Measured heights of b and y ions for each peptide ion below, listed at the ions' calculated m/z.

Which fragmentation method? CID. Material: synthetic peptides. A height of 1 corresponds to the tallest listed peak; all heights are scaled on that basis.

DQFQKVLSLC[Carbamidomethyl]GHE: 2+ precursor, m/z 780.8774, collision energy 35
244.093 → 0.14 "b(2)", 285.119 → 0.10 "y(2)", 342.141 → 0.13 "y(3)", 373.695 → 0.05 "b(6) 2+", 391.161 → 0.13 "b(3)", 408.189 → 0.04 "y(7) 2+"
457.724 → 0.01 "y(8) 2+", 473.753 → 0.01 "b(8) 2+", 502.171 → 0.43 "y(4)", 519.220 → 0.13 "b(4)", 521.771 → 0.05 "y(9) 2+", 585.800 → 0.04 "y(10) 2+"
610.311 → 0.01 "b(10) 2+", 615.255 → 0.30 "y(5)", 638.821 → 0.01 "b(11) 2+", 647.315 → 0.10 "b(5)", 659.335 → 0.23 "y(11) 2+", 702.288 → 1.00 "y(6)"
707.351 → 0.78 "b(12) 2+", 723.364 → 0.88 "y(12) 2+", 746.383 → 0.50 "b(6)", 815.372 → 0.83 "y(7)", 859.467 → 0.49 "b(7)", 914.440 → 0.70 "y(8)"
946.499 → 0.12 "b(8)", 1042.535 → 0.47 "y(9)", 1059.583 → 0.17 "b(9)", 1170.594 → 0.14 "y(10)", 1219.614 → 0.07 "b(10)", 1276.635 → 0.06 "b(11)"
1317.662 → 0.09 "y(11)"

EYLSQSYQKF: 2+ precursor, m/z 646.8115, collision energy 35
293.113 → 0.20 "b(2)", 294.181 → 0.74 "y(2)", 336.671 → 0.09 "y(5) 2+", 400.701 → 0.01 "y(6) 2+", 406.197 → 0.15 "b(3)", 422.240 → 0.30 "y(3)"
444.217 → 0.06 "y(7) 2+", 493.229 → 0.08 "b(4)", 500.759 → 0.24 "y(8) 2+", 564.272 → 0.31 "b(9) 2+", 582.290 → 0.07 "y(9) 2+", 585.303 → 0.52 "y(4)"
621.288 → 0.15 "b(5)", 672.335 → 0.97 "y(5)", 708.320 → 0.12 "b(6)", 800.394 → 0.34 "y(6)", 871.383 → 0.14 "b(7)", 887.426 → 1.00 "y(7)"
999.442 → 0.35 "b(8)", 1000.510 → 0.57 "y(8)", 1127.537 → 0.15 "b(9)"

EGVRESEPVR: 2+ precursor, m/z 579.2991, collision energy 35
175.119 → 0.10 "y(1)", 371.240 → 0.63 "y(3)", 436.733 → 0.01 "y(7) 2+", 442.241 → 0.06 "b(4)", 442.709 → 0.03 "b(8) 2+", 486.267 → 0.02 "y(8) 2+"
492.243 → 0.02 "b(9) 2+", 500.283 → 0.06 "y(4)", 514.778 → 0.87 "y(9) 2+", 571.283 → 1.00 "b(5)", 587.315 → 0.16 "y(5)", 658.315 → 0.09 "b(6)"
716.357 → 0.12 "y(6)", 787.358 → 0.60 "b(7)", 983.479 → 0.26 "b(9)"

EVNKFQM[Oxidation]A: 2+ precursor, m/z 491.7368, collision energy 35
229.118 → 0.15 "b(2)", 237.090 → 1.00 "y(2)", 343.161 → 0.08 "b(3)", 365.149 → 0.38 "y(3)", 373.695 → 0.02 "b(6) 2+", 377.681 → 0.23 "y(6) 2+"
427.215 → 0.08 "y(7) 2+", 447.213 → 0.58 "b(7) 2+", 471.256 → 0.21 "b(4)", 512.217 → 0.85 "y(4)", 618.325 → 0.08 "b(5)", 640.312 → 0.25 "y(5)"
746.383 → 0.27 "b(6)", 754.355 → 0.73 "y(6)"